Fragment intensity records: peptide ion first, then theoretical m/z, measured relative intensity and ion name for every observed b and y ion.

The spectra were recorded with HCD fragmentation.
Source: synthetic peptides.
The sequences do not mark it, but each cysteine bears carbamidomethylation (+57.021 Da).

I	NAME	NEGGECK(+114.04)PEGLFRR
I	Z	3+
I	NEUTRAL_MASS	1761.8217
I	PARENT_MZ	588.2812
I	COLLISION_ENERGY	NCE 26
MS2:
244.093 : 13 [b2]; 301.114 : 1 [b3]; 324.701 : 2 [y5²⁺]; 437.748 : 7 [y7²⁺]; 558.817 : 2 [y8²⁺]
638.833 : 8 [y9²⁺]; 703.354 : 5 [y10²⁺]; 731.865 : 16 [y11²⁺]; 760.375 : 100 [y12²⁺]; 824.897 : 9 [y13²⁺]

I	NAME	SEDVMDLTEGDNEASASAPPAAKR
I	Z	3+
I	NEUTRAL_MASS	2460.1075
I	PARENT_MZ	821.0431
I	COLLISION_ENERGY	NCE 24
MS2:
175.119 : 4 [y1]; 217.082 : 26 [b2]; 303.214 : 1 [y2]; 320.200 : 11 [y6²⁺]; 332.109 : 73 [b3]
374.251 : 1 [y3]; 431.177 : 37 [b4]; 513.788 : 1 [y11²⁺]; 542.341 : 3 [y5]; 562.218 : 9 [b5]
635.331 : 5 [y13²⁺]; 639.394 : 40 [y6]; 677.245 : 9 [b6]; 692.844 : 3 [y14²⁺]; 710.431 : 6 [y7]
721.355 : 31 [y15²⁺]; 785.876 : 31 [y16²⁺]; 790.329 : 9 [b7]; 797.463 : 9 [y8]; 836.400 : 78 [y17²⁺]
868.500 : 6 [y9]; 891.376 : 4 [b8]; 892.942 : 39 [y18²⁺]; 950.456 : 80 [y19²⁺]; 955.532 : 8 [y10]
1015.976 : 100 [y20²⁺]; 1020.419 : 2 [b9]; 1026.569 : 5 [y11]; 1065.510 : 15 [y21²⁺]; 1123.024 : 34 [y22²⁺]
1155.612 : 1 [y12]; 1269.655 : 2 [y13]; 1441.703 : 2 [y15]

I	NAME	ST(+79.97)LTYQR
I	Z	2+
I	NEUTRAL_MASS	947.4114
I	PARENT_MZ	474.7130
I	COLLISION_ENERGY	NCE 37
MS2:
175.119 : 21 [y1]; 269.053 : 2 [b2]; 303.178 : 13 [y2]; 466.241 : 38 [y3]; 567.289 : 100 [y4]
680.373 : 21 [y5]

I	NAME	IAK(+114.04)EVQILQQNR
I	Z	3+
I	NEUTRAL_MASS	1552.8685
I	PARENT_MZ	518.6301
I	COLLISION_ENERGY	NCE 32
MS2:
175.119 : 14 [y1]; 185.128 : 10 [b2]; 289.162 : 7 [y2]; 328.192 : 6 [b5²⁺]; 392.222 : 12 [b6²⁺]
417.220 : 31 [y3]; 427.266 : 8 [b3]; 545.279 : 100 [y4]; 556.309 : 9 [b4]; 655.377 : 21 [b5]
658.363 : 100 [y5]; 720.900 : 5 [y11²⁺]; 771.447 : 43 [y6]; 783.436 : 38 [b6]; 896.520 : 20 [b7]
899.506 : 10 [y7]; 998.574 : 8 [y8]; 1127.617 : 8 [y9]

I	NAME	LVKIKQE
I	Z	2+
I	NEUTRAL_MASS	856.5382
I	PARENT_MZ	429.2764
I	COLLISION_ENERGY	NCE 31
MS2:
148.060 : 13 [y1]; 213.160 : 18 [b2]; 276.119 : 21 [y2]; 323.200 : 21 [y5²⁺]; 341.255 : 9 [b3]
372.734 : 15 [y6²⁺]; 404.214 : 41 [y3]; 454.339 : 8 [b4]; 517.298 : 28 [y4]; 582.434 : 2 [b5]
645.393 : 100 [y5]; 744.461 : 23 [y6]

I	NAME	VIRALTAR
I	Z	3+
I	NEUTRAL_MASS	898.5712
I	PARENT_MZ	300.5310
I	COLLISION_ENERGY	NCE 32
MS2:
175.119 : 88 [y1]; 246.156 : 24 [y2]; 344.217 : 30 [y6²⁺]; 347.204 : 36 [y3]; 369.261 : 21 [b3]
400.759 : 100 [y7²⁺]; 440.298 : 7 [b4]; 460.288 : 15 [y4]; 531.325 : 53 [y5]

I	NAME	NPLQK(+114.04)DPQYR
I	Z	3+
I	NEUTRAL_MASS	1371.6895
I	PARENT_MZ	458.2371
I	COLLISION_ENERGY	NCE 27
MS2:
175.119 : 4 [y1]; 212.103 : 6 [b2]; 282.150 : 74 [y4²⁺]; 325.187 : 7 [b3]; 338.182 : 20 [y2]
339.664 : 3 [y5²⁺]; 405.709 : 5 [b6²⁺]; 453.246 : 5 [b4]; 454.235 : 2 [b7²⁺]; 460.733 : 6 [y6²⁺]
466.241 : 16 [y3]; 524.762 : 7 [y7²⁺]; 563.294 : 100 [y4]; 581.304 : 7 [y8²⁺]; 629.831 : 18 [y9²⁺]
678.321 : 14 [y5]; 695.383 : 2 [b5]; 810.410 : 6 [b6]; 920.458 : 5 [y6]; 1048.517 : 1 [y7]

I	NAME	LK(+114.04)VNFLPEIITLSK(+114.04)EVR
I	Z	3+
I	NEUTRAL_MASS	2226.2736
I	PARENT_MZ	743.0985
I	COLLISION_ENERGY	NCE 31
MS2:
175.119 : 12 [y1]; 274.187 : 14 [y2]; 356.229 : 9 [b2]; 358.708 : 2 [b5²⁺]; 366.704 : 2 [y5²⁺]
403.230 : 8 [y3]; 415.250 : 6 [b6²⁺]; 423.246 : 4 [y6²⁺]; 455.298 : 7 [b3]; 463.777 : 5 [b7²⁺]
473.769 : 7 [y7²⁺]; 528.298 : 11 [b8²⁺]; 530.311 : 3 [y8²⁺]; 569.341 : 6 [b4]; 584.840 : 7 [b9²⁺]
586.854 : 2 [y9²⁺]; 645.368 : 18 [y4]; 691.906 : 3 [b11²⁺]; 699.901 : 17 [y11²⁺]; 716.409 : 75 [b5]
732.400 : 70 [y5]; 756.443 : 2 [y12²⁺]; 829.493 : 92 [b6]; 845.484 : 49 [y6]; 926.546 : 2 [b7]
946.532 : 100 [y7]; 1055.588 : 32 [b8]; 1057.602 : 37 [y16²⁺]; 1059.616 : 51 [y8]; 1168.672 : 13 [b9]
1172.700 : 14 [y9]; 1281.757 : 2 [b10]; 1301.742 : 5 [y10]; 1382.804 : 1 [b11]; 1398.795 : 22 [y11]

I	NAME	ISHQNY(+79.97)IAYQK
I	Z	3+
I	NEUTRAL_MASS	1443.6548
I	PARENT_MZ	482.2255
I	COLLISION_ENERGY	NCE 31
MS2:
147.113 : 100 [y1]; 201.123 : 33 [b2]; 275.171 : 13 [y2]; 412.160 : 21 [b6²⁺]; 438.235 : 41 [y3]
509.272 : 82 [y4]; 580.284 : 32 [b5]; 622.356 : 14 [y5]; 666.293 : 37 [y10²⁺]; 823.313 : 67 [b6]
865.386 : 10 [y6]

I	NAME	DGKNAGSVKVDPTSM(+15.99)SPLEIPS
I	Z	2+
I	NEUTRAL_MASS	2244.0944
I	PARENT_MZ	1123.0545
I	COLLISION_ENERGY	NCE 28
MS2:
203.103 : 14 [y2]; 301.151 : 2 [b3]; 316.187 : 4 [y3]; 415.194 : 3 [b4]; 486.231 : 6 [b5]
543.252 : 3 [b6]; 630.284 : 2 [b7]; 655.366 : 4 [y6]; 729.353 : 9 [b8]; 742.398 : 1 [y7]
752.359 : 2 [b15²⁺]; 795.875 : 7 [b16²⁺]; 844.401 : 3 [b17²⁺]; 857.448 : 3 [b9]; 900.943 : 13 [b18²⁺]
965.465 : 70 [b19²⁺]; 1022.007 : 100 [b20²⁺]; 1065.541 : 3 [y21²⁺]; 1070.533 : 5 [b21²⁺]; 1071.543 : 25 [b11]
1174.566 : 6 [y11]; 1269.643 : 2 [b13]; 1356.675 : 1 [b14]